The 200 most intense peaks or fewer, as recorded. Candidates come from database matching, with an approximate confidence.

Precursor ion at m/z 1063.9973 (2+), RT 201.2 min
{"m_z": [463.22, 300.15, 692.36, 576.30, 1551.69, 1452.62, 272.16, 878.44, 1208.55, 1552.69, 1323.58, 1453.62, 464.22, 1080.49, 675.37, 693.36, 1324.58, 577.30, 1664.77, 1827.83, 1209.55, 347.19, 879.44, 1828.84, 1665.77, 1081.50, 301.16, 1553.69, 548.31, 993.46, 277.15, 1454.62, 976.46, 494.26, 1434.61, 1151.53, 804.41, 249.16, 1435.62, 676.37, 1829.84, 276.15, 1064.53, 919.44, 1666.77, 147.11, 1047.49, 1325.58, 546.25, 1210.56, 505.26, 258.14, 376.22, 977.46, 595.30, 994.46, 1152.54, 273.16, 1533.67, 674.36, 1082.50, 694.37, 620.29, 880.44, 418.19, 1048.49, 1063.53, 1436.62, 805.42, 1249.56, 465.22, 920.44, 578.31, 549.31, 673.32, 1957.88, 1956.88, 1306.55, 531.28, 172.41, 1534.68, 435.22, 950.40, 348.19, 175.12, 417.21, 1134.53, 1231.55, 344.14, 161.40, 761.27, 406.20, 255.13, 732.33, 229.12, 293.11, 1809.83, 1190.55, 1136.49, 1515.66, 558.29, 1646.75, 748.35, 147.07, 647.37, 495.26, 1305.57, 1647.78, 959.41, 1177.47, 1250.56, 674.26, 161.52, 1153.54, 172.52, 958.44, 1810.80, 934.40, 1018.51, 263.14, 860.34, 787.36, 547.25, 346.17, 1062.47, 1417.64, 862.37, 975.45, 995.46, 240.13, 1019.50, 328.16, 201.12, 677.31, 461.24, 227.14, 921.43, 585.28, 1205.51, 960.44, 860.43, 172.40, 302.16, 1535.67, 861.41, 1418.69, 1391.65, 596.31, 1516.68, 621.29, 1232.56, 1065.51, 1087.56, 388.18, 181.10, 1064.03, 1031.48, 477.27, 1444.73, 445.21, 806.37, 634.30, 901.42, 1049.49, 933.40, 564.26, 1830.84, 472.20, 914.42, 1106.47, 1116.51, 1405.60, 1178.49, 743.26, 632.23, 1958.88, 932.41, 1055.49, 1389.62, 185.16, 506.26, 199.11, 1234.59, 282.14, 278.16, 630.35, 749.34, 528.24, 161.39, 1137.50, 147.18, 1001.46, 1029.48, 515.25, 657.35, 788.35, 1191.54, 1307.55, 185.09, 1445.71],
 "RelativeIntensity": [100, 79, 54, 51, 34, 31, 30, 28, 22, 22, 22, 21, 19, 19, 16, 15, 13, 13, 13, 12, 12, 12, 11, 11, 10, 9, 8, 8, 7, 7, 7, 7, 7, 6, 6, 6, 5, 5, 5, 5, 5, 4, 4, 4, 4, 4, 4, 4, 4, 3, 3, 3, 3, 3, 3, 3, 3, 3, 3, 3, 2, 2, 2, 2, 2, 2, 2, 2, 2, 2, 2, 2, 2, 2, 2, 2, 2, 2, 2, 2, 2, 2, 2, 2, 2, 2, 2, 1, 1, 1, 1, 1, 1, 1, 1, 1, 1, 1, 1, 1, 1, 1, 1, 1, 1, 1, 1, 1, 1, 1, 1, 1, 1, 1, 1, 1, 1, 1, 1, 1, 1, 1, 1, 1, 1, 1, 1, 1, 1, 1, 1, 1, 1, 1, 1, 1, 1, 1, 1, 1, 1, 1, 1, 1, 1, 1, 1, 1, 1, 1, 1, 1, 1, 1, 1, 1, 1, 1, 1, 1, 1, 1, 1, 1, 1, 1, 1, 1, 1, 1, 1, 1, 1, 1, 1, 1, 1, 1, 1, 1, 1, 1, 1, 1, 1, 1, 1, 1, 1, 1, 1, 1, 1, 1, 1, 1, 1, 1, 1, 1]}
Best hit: (cam)-IEYIVEDGASDWPTFAEK - 80%; else IE(cam)YIVEDGASDWPTFAEK - 5%
Labelled peaks, assuming the first:
147.11  y1+
276.15  y2+
347.19  y3+
494.26  y4+
595.30  y5+
692.36  y6+
878.44  y7+
993.46  y8+
1080.49  y9+
1151.53  y10+
1208.55  y11+
1323.58  y12+
1452.62  y13+
1551.69  y14+
1664.77  y15+
1827.83  y16+
914.42  y16++
1956.88  y17+
300.15  b2+
463.22  b3+
576.30  b4+
675.37  b5+
804.41  b6+
919.44  b7+
976.46  b8+
1047.49  b9+
1134.53  b10+
1249.56  b11+
258.14  y2-H2O+
860.43  y7-H2O+
861.41  y7-NH3+
975.45  y8-H2O+
1190.55  y11-H2O+
1305.57  y12-H2O+
1306.55  y12-NH3+
1434.61  y13-H2O+
1533.67  y14-H2O+
1646.75  y15-H2O+
1809.83  y16-H2O+
1810.80  y16-NH3+
282.14  b2-H2O+
445.21  b3-H2O+
558.29  b4-H2O+
657.35  b5-H2O+
901.42  b7-H2O+
958.44  b8-H2O+
1029.48  b9-H2O+
1116.51  b10-H2O+
1231.55  b11-H2O+
272.16  a2+
435.22  a3+
548.31  a4+
647.37  a5+
1019.50  a9+
1055.49  p-NH3++
181.10  internal PT-H2O
199.11  internal PT
201.12  internal VE-CO
229.12  internal VE
249.16  internal YI-CO
277.15  internal YI
293.11  internal EY
328.16  internal PTF-H2O
344.14  internal VED
346.17  internal PTF
376.22  internal YIV
388.18  internal EYI-H2O
406.20  internal EYI
417.21  internal PTFA
505.26  internal EYIV
546.25  internal PTFAE
273.16  a2+ M+1
278.16  internal YI M+1
301.16  b2+ M+1
302.16  b2+ M+2
348.19  y3+ M+1
464.22  b3+ M+1
465.22  b3+ M+2
495.26  y4+ M+1
506.26  internal EYIV M+1
547.25  internal PTFAE M+1
549.31  a4+ M+1
577.30  b4+ M+1
578.31  b4+ M+2
596.31  y5+ M+1
676.37  b5+ M+1
693.36  y6+ M+1
694.37  y6+ M+2
879.44  y7+ M+1
880.44  y7+ M+2
920.44  b7+ M+1
977.46  b8+ M+1
994.46  y8+ M+1
995.46  y8+ M+2
1048.49  b9+ M+1
1081.50  y9+ M+1
1082.50  y9+ M+2
1152.54  y10+ M+1
1153.54  y10+ M+2
1209.55  y11+ M+1
1210.56  y11+ M+2
1250.56  b11+ M+1
1307.55  y12-NH3+ M+1
1324.58  y12+ M+1
1325.58  y12+ M+2
1435.62  y13-H2O+ M+1
1436.62  y13-H2O+ M+2
1453.62  y13+ M+1
1454.62  y13+ M+2
1534.68  y14-H2O+ M+1
1552.69  y14+ M+1
1553.69  y14+ M+2
1665.77  y15+ M+1
1666.77  y15+ M+2
1828.84  y16+ M+1
1829.84  y16+ M+2
1830.84  y16+ M+3
1957.88  y17+ M+1
1958.88  y17+ M+2

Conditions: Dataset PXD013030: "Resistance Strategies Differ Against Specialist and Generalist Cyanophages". Experimental condition: organism: Synechococcus; treatment: cyanophage infection. Enzyme used for proteolysis: trypsin. Fragmentation was carried out by HCD, with Q Exactive as the instrument.